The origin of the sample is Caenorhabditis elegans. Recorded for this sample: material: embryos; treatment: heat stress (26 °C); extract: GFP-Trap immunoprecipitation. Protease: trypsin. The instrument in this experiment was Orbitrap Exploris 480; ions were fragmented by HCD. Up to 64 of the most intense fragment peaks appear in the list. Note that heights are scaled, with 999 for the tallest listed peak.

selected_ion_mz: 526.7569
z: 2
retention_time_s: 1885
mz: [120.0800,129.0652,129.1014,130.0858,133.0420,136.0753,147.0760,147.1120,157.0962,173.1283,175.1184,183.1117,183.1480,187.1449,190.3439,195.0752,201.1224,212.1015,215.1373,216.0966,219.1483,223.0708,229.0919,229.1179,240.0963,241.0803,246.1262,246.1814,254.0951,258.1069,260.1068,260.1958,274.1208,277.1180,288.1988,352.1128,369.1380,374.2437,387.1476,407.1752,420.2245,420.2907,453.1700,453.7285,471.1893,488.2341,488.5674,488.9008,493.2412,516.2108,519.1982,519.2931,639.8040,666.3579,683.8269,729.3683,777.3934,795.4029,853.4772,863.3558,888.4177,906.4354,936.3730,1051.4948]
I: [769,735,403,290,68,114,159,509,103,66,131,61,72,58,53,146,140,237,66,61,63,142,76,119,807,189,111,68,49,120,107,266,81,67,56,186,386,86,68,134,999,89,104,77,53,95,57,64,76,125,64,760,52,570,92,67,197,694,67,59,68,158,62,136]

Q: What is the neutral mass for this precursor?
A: 1051.499 Da [(m/z − 1.00728) × 2].

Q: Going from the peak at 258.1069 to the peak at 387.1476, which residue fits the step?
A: Between the peaks lies a gap of 129.0407, matching glutamate (E), for which the residue mass is 129.0426.

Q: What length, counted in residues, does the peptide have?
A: Peptide length = 8 residues.

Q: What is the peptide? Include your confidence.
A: EQEFVC(cam)LK
Reliability: 0.99

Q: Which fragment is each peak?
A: {"F immonium": 120.0800, "y1-H2O": 129.1014, "y1-NH3": 130.0858, "C(cam) immonium": 133.0420, "y1": 147.1120, "b2-H2O": 240.0963, "b2-NH3": 241.0803, "C(cam)L-CO internal": 246.1262, "b2": 258.1069, "VC(cam) internal": 260.1068, "y2": 260.1958, "C(cam)L internal": 274.1208, "EF internal": 277.1180, "b3-H2O": 369.1380, "b3": 387.1476, "FVC(cam) internal": 407.1752, "y3": 420.2245, "b4-H2O": 516.2108, "y4": 519.2931, "y5": 666.3579, "y6-H2O": 777.3934, "y6": 795.4029, "y7-NH3": 906.4354}

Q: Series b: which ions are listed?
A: b2 and b3.

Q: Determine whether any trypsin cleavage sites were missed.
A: No, none.

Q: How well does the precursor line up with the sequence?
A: m/z calculated: 526.7577. Resulting error: -1.5 ppm.